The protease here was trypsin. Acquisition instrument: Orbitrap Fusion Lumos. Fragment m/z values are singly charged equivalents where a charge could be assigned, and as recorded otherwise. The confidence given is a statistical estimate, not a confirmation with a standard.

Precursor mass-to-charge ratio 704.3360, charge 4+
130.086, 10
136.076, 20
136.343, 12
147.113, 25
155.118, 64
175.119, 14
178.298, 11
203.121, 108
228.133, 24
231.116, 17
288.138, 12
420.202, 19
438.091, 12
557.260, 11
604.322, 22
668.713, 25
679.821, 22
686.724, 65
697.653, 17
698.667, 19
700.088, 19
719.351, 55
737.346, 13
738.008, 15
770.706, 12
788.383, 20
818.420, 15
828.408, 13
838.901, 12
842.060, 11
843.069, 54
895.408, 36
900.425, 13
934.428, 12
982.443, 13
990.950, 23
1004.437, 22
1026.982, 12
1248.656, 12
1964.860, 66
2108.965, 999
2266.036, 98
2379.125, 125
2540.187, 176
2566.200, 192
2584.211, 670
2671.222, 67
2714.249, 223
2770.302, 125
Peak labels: y1 = 175.12, y3 = 420.20, y5 = 604.32, y6 = 719.35, y7 = 818.42, y9++ = 557.26, y20+++ = 737.35, y23+++ = 843.07, y24 = 2584.21, b2 = 231.12, b3 = 288.14, y24-H2O = 2566.20, a2 = 203.12, int. IGG = 228.13
Candidate: VMGFIGGTSDRPAPISDKEVDAIMNR, carrying a calcium ion in place of two protons (+37.947 Da) at an undetermined site
Confidence: 0.40